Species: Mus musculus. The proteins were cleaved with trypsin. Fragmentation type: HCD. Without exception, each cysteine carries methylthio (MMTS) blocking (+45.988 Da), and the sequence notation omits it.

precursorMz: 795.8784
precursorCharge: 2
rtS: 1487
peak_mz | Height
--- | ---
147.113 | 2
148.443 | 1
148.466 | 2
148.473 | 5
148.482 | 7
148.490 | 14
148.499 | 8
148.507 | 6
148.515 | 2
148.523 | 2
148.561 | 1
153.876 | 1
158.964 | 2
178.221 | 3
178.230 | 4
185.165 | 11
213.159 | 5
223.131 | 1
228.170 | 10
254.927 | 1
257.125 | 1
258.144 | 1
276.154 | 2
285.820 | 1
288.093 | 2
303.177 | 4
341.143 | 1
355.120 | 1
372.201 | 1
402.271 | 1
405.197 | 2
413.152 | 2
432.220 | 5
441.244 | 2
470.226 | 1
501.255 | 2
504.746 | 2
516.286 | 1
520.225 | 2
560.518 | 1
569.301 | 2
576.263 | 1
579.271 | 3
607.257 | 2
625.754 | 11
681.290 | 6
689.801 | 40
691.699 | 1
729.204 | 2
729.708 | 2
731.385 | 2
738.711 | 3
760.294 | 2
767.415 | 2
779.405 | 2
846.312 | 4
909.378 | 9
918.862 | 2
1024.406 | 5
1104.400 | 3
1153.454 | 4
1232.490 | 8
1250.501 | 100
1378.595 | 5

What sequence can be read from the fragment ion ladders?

Given a precursor m/z of 795.8784 and a charge of 2+, the neutral mass equals 1589.742 Da.

y series, read from the C-terminus, starting from water plus a proton (19.018):
y1 147.113: +128.095 = K
y2 276.154: +129.041 = E
y3 405.197: +129.043 = E
y4 520.225: +115.028 = D
y5 607.257: +87.032 = S
y(n) 909.378: +302.121 = residues not identified by this step
y(n) 1024.406: +115.028 = D
y(n) 1153.454: +129.048 = E
y(n) 1250.501: +97.047 = P
y(n) 1378.595: +128.094 = K
From the last y ion to the intact peptide (MH+): 212.15 = possibly L/I + V (order not shown)

What the steps support is {212.15}KPED{302.121}SDEEK; they leave the rest open.

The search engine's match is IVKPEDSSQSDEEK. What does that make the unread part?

The gap of 212.15 is IV, calculated 212.152.
The gap of 302.121 is SSQ, calculated 302.123.
The peptide's calculated mass is 1589.742 Da.

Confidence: very high
What each peak is: 147.11 y1; 276.15 y2; 405.20 y3; 520.23 y4; 607.26 y5; 909.38 y8; 1024.41 y9; 1153.45 y10; 1250.50 y11; 625.75 y11^2; 1378.60 y12; 689.80 y12^2; 213.16 b2; 258.14 y2-H2O; 1232.49 y11-H2O; 681.29 y12-NH3^2; 185.17 a2; 228.17 int VK; 470.23 int KPED